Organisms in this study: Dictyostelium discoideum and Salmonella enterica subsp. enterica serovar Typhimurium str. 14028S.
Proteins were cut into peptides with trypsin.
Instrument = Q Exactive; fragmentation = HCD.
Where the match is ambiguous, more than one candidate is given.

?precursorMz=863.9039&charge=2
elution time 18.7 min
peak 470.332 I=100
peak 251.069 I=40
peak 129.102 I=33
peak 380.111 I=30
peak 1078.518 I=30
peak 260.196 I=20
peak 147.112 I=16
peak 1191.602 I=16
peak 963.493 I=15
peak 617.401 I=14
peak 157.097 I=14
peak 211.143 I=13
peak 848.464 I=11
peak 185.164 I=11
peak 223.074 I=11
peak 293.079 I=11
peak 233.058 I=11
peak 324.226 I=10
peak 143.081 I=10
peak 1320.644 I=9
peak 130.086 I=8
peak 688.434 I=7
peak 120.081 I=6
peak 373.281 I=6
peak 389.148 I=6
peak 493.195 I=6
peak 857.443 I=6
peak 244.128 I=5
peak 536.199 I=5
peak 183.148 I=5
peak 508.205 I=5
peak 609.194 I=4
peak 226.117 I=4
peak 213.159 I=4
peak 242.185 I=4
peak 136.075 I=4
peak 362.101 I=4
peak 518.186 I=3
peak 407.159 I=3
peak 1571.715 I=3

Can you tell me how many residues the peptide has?
The peptide is 15 residues long.

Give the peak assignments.
147.112 = y1 +K, 260.196 = y2 +L, 373.281 = y3 +L, 470.332 = y4 +P, 617.401 = y5 +F, 688.434 = y6 +A, 848.464 = y7 +C[+57.0215], 963.493 = y8 +D, 1078.518 = y9 +D, 1191.602 = y10 +L, 1320.644 = y11 +E, 157.097 = b2 +GV, 244.128 = b3 +S, 407.159 = b4 +M[+31.9898], 536.199 = b5 +E, 130.086 = y1-NH3, 242.185 = y2-H2O, 226.117 = b3-H2O, 389.148 = b4-H2O, 518.186 = b5-H2O, 129.102 = a2, 508.205 = a5, 183.148 = PL-CO internal, 211.143 = PL internal, 223.074 = SM[+31.9898]-CO internal, 233.058 = SM[+31.9898]-H2O internal, 251.069 = SM[+31.9898] internal, 293.079 = M[+31.9898]E internal, 324.226 = PLL internal, 362.101 = SM[+31.9898]E-H2O internal, 380.111 = SM[+31.9898]E internal, 493.195 = SM[+31.9898]EL internal, 120.081 = immonium F

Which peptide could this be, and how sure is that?
GVSM[+31.9898]ELDDC[+57.0215]AFPLLK
Conf.: 0.90

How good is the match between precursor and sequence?
Referenced to the computed m/z of 863.9050, the error is -1.2 ppm.

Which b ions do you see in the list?
b2, b3, b4 and b5.

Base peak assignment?
What appears at m/z 470.332 is y4, namely the last 4 residues (PLLK), charge 1+.